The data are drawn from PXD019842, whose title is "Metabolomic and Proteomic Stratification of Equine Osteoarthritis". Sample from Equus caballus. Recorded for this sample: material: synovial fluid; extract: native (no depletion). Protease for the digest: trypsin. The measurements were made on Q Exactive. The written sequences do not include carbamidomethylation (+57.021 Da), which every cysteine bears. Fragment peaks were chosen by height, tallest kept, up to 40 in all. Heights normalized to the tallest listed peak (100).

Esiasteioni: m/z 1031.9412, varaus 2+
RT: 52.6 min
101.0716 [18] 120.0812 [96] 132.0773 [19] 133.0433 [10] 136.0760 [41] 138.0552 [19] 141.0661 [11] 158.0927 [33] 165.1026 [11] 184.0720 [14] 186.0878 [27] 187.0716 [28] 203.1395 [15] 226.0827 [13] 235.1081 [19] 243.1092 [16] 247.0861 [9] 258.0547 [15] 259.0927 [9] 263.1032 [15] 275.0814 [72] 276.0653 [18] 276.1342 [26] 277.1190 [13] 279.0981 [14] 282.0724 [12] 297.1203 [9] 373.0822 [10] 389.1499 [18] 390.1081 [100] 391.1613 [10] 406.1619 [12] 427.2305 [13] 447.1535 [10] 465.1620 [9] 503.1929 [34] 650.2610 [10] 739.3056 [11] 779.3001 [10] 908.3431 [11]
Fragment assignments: y2 at 203.1395, b2 at 275.0814, b3 at 390.1081, b4 at 503.1929, b5 at 650.2610, b6 at 779.3001, b7 at 908.3431, y4-H2O at 427.2305, b2-NH3 at 258.0547, b3-NH3 at 373.0822, a2 at 247.0861, internal-NA-CO at 158.0927, internal-NA at 186.0878, internal-GE at 187.0716, internal-DF-CO at 235.1081, internal-QN at 243.1092, internal-EE at 259.0927, internal-DF at 263.1032, internal-CD at 276.0653, internal-FQ at 276.1342, internal-FE at 277.1190, internal-YD at 279.0981, internal-CDL at 389.1499, internal-DFQ at 391.1613, internal-FEE at 406.1619, internal-GEYD at 465.1620, Q immonium at 101.0716, F immonium at 120.0812, C(cam) immonium at 133.0433, Y immonium at 136.0760
Candidate peptides:
1) NCDLFEEVGEYDFQNAL - strong, 90%
Chemical formula: C90H127N21O33S
Theoretical neutral mass: 2061.8626 Da
Precursor mass error: +2.5 ppm
Explained intensity: 85%
Bond coverage: 7 of 16
Organism: Equus caballus